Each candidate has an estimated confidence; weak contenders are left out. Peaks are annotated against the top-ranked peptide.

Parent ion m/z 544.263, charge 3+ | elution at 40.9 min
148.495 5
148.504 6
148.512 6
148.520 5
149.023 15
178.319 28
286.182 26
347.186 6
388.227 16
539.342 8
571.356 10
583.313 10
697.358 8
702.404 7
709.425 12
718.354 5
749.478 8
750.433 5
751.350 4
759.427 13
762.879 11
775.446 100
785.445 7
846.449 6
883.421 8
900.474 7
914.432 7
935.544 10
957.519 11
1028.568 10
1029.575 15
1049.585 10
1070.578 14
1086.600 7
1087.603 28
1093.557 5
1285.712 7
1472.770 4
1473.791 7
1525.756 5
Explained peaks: 914.432 is z7 | 718.354 is c6 | 846.449 is c7 | 751.350 is c12^2
Putative peptide: C[+57.0215]NLLAEKQYGFC[+57.0215]K 90%
Modifications: carbamidomethylation on C1 and carbamidomethylation on C12
Calculated monoisotopic mass: 1629.7643 Da
Backbone bonds with an ion: 3 of 12
Residues the ladder does not order: C1-E6, Q8-C12

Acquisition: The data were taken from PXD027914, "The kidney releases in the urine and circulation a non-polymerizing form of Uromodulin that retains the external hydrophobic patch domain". The sample material stems from Homo sapiens. Conditions of this sample: method: Orbitrap Fusion Lumos, trypsin digest, EThcD. The peptides result from digestion with trypsin. Acquired with EThcD fragmentation.